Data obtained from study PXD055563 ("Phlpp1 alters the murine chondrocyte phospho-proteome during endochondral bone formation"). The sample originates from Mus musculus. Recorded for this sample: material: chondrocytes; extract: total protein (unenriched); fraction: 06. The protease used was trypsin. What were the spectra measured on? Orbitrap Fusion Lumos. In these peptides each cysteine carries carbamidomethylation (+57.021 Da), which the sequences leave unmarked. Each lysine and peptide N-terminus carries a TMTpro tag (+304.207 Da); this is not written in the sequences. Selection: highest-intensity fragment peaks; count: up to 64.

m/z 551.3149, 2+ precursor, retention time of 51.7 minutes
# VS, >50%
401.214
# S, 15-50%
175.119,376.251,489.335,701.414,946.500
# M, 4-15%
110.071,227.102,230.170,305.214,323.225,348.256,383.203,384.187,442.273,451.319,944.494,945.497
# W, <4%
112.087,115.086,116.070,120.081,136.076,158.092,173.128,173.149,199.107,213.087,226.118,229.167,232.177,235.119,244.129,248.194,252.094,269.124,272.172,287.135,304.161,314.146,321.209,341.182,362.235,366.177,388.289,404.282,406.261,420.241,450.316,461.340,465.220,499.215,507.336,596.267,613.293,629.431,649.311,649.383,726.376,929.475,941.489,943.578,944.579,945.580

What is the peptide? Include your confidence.
* ALPDPER, firm, 98%

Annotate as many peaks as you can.
imm R-NH3	112.087
y1-NH3+	158.092
y1+	175.119
PE-CO internal	199.107
PD internal	213.087
PE internal	227.102
y2-NH3+	287.135
y2+	304.161
tag ion	305.214
a1+	348.256
b1+	376.251
y3-H2O+	383.203
y3-NH3+	384.187
y3+	401.214
a2+	461.340
b2+	489.335
y4-NH3+	499.215
y5-NH3+	596.267
y5+	613.293
b4+	701.414
y6+	726.376

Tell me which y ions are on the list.
y1, y2, y3, y5 and y6.

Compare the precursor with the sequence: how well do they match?
+0.2 ppm, based on a calculated m/z of 551.3148.

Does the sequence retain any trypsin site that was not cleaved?
No.